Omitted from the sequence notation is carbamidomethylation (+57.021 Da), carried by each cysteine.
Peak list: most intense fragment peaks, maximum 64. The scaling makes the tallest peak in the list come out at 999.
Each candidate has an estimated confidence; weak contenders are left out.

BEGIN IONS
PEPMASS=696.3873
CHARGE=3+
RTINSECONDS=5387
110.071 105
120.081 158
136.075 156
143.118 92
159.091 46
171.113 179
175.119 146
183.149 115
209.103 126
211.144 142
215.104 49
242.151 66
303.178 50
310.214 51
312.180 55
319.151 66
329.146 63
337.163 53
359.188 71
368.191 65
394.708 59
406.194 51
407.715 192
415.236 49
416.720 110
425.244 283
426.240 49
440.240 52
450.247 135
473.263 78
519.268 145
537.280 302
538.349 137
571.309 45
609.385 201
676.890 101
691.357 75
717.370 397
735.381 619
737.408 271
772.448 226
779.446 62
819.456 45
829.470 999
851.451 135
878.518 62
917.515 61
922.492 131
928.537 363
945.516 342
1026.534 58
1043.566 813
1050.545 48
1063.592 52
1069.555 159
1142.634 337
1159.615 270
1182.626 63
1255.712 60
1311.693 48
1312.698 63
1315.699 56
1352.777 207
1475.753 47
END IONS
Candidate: HAQLSPTPLVDVGYALLHR (99%)
Mods: none | Molecular formula: C95H151N27O26 | Cleavages seen: 15 of 18 | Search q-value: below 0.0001 | Species: Toxoplasma gondii
Fragment annotation:
* 110.071 = H immonium
* 136.075 = Y immonium
* 175.119 = y1
* 183.149 = PL-CO internal
* 209.103 = b2
* 211.144 = PL internal
* 215.104 = VD internal
* 310.214 = PLV internal
* 312.180 = y2
* 319.151 = b3-H2O
* 337.163 = b3
* 359.188 = b7-H2O(2+)
* 368.191 = b7(2+)
* 407.715 = b8-H2O(2+)
* 415.236 = y7(2+)
* 416.720 = b8(2+)
* 450.247 = b4
* 473.263 = b9(2+)
* 519.268 = b5-H2O
* 537.280 = b5
* 538.349 = y4
* 571.309 = b11-H2O(2+)
* 609.385 = y5
* 676.890 = y12(2+)
* 717.370 = b7-H2O
* 735.381 = b7
* 772.448 = y6
* 819.456 = y15(2+)
* 829.470 = y7
* 928.537 = y8
* 945.516 = b9
* 1026.534 = y9-NH3
* 1043.566 = y9
* 1142.634 = y10
* 1159.615 = b11
* 1255.712 = y11
* 1315.699 = b13
* 1352.777 = y12
Probably co-isolated: VAAEQLYELFANPSLHQR, 3+, precursor 696.03. Ions: b2 171.113, b3 242.151, y2 303.178, y3 440.240, y6 737.408, y7 851.451, y8 922.492, y9 1069.555

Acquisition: The sample comes from Toxoplasma gondii ME49. Bead-bound proteins boiled in reducing buffer, partly separated on 12% Bis-Tris gel, Coomassie-stained, excised, reduced, alkylated, trypsin-digested in gel; 2 h C18 nanoLC on Orbitrap Eclipse, data-dependent HCD MS2. Experimental condition: strain: ME49; extract: in-gel tryptic digest. Proteins were subjected to digestion with trypsin. Instrument of acquisition: Orbitrap Eclipse.